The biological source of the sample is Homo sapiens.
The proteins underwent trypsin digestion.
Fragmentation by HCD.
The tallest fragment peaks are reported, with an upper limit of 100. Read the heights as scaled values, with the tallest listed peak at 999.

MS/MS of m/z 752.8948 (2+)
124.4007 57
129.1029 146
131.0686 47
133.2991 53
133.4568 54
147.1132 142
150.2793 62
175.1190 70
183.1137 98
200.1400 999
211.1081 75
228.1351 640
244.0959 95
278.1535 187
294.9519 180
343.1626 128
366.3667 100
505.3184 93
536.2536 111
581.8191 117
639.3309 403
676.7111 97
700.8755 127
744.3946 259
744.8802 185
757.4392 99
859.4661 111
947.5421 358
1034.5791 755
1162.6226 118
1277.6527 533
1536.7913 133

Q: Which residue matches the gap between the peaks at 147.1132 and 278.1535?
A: The spacing of 131.0403 matches methionine (M), whose residue mass is 131.0405.

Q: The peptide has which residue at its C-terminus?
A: That is lysine (K).

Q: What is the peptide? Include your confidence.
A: NLDQSGTNVAKVMK, probability 0.99

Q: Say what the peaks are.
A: 200.1400 -> a2, 1034.5791 -> y10, 228.1351 -> b2, 1277.6527 -> y12, 639.3309 -> y12++, 947.5421 -> y9, 278.1535 -> y2, 129.1029 -> y1-H2O, 147.1132 -> y1, 343.1626 -> b3, 1162.6226 -> y11, 581.8191 -> y11++, 244.0959 -> int. DQ, 505.3184 -> y4, 211.1081 -> b2-NH3

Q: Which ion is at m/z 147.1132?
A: m/z: 147.1132 | Ion: y1 | Description: the last residue (K), charge 1+